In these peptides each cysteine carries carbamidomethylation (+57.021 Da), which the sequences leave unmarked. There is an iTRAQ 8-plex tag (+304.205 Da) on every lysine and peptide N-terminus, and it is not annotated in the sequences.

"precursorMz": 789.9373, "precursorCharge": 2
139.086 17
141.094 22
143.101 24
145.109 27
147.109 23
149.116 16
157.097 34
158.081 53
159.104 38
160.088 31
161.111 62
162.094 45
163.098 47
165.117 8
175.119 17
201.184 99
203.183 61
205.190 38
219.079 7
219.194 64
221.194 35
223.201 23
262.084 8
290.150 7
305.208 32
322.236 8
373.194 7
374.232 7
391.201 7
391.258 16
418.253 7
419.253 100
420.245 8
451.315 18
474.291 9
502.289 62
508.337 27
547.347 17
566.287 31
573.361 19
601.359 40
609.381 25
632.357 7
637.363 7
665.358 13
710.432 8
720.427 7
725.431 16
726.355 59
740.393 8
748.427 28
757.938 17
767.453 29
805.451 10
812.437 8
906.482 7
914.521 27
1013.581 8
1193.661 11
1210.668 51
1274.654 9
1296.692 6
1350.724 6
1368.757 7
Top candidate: NM(ox)VFGTTGK, probability 99%
Mods: oxidation on M2; Mass error: -6.1 ppm; Bonds covered: 8 of 8; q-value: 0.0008; Source protein: NADH dehydrogenase [ubiquinone] iron-sulfur protein 4, mitochondrial (PHATRDRAFT_48767, B7G8A8); Measured neutral mass: 1577.860 Da
Ion assignments: b1 = 419.253, b2-64 = 502.289, b3-64 = 601.359, b2 = 566.287, y5 = 767.453, b4-64 = 748.427, y2 = 508.337, y6 = 914.521, y3 = 609.381, y1 = 451.315, precursor-64^2+ = 757.938, a1 = 391.258, b3 = 665.358, b5-64 = 805.451, y4 = 710.432, y7 = 1013.581, a3 = 637.363

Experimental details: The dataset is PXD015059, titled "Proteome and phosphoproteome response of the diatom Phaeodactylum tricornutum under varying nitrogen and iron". Taxonomy: Phaeodactylum tricornutum. Experimental condition: material: cells. Digest: trypsin. Spectra from LTQ Orbitrap Velos.